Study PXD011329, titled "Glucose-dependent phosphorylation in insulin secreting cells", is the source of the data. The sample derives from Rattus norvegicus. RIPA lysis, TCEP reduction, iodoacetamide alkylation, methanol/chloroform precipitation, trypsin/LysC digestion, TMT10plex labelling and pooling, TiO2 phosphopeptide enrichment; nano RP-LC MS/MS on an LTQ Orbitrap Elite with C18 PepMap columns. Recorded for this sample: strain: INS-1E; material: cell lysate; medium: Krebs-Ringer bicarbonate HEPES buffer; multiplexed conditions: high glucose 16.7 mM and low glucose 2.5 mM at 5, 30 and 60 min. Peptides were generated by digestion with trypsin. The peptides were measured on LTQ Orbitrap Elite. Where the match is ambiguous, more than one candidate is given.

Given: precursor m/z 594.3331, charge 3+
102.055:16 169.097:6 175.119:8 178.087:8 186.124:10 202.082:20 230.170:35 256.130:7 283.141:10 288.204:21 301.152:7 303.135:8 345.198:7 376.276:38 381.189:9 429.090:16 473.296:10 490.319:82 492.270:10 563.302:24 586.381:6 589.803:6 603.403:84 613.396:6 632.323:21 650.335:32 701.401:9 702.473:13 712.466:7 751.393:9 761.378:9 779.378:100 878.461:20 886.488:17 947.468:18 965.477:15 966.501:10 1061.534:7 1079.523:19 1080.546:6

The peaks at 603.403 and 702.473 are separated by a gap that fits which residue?
With a residue mass of 99.068, valine (V) matches the gap of 99.070.

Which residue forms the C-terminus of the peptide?
K, lysine.

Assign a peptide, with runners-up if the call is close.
{"[TMT6plex]-DFASEVSNVLNK[TMT6plex]": "99%"}

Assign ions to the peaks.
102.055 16 immonium E
169.097 6 n/a
175.119 8 n/a
178.087 8 n/a
186.124 10 n/a
202.082 20 internal SN
230.170 35 whole tag
256.130 7 n/a
283.141 10 internal VSN-H2O
288.204 21 n/a
301.152 7 internal VSN
303.135 8 n/a
345.198 7 b1
376.276 38 y1
381.189 9 n/a
429.090 16 n/a
473.296 10 y2-NH3
490.319 82 y2
492.270 10 b2
563.302 24 b3
586.381 6 y3-NH3
589.803 6 n/a
603.403 84 y3
613.396 6 n/a
632.323 21 b4-H2O
650.335 32 b4
701.401 9 n/a
702.473 13 y4
712.466 7 n/a
751.393 9 n/a
761.378 9 n/a
779.378 100 b5
878.461 20 n/a
886.488 17 n/a
947.468 18 b7-H2O
965.477 15 b7
966.501 10 n/a
1061.534 7 n/a
1079.523 19 b8
1080.546 6 n/a

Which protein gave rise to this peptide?
RCG55706 (Stam, A0A0G2K9W6), residues 88 to 99.